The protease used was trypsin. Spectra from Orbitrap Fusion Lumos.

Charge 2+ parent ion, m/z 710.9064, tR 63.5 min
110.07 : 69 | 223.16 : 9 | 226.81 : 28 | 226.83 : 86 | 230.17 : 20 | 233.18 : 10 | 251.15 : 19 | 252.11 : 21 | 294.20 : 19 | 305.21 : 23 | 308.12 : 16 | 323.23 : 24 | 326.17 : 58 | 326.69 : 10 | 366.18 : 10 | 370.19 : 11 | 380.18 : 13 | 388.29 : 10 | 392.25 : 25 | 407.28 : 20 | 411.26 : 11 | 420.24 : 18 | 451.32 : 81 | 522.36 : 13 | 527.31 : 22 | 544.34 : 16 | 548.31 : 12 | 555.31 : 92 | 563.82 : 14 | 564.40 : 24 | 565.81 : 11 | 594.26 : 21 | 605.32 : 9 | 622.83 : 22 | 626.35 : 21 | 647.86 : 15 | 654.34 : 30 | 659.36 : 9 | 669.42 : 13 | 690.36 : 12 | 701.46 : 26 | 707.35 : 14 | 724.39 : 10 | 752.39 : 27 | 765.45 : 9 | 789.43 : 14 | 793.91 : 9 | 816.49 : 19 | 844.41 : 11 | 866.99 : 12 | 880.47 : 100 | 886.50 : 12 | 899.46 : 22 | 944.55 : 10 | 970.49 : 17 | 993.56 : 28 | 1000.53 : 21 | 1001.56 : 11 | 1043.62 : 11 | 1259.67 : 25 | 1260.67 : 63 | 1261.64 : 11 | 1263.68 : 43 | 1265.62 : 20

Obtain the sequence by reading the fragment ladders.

The precursor at m/z 710.9064 with charge 2+ has a neutral mass of 1419.798 Da.

y-ion series, C-terminus onward, starting at 19.018 (water plus a proton):
y1 451.32: +432.30 = K(+304.21)
y2 522.36: +71.04 = A
y3 669.42: +147.06 = F
y4 816.49: +147.07 = F
Step from the final y ion to the whole peptide (MH+): 604.32 = a gap consistent with H + Y, or N + W, after taking off the terminal +304.21

The b ions, taken from the N-terminus, build up from a proton (1.007):
b1 420.24: +419.23 = D with the terminal +304.21
b3 605.32: +185.08 = a gap consistent with A + N, or G + Q
b4 752.39: +147.07 = F
b5 899.46: +147.07 = F
b6 970.49: +71.03 = A
The last b ion falls 432.30 short of MH+ minus water, which corresponds to K(+304.21)

Result: [+304.2071]-D[185.08 Da]FFAK[+304.2071], incomplete where a mass is shown.

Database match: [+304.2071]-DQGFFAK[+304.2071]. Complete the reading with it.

185.08 Da is QG, whose residues add up to 185.080.
Calculated mass 1419.801 Da; observed 1419.798 Da.

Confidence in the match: confident
Explained peaks:
305.21  whole tag
392.25  a1
420.24  b1
451.32  y1
522.36  y2
605.32  b3
669.42  y3
724.39  a4
752.39  b4
816.49  y4
899.46  b5
970.49  b6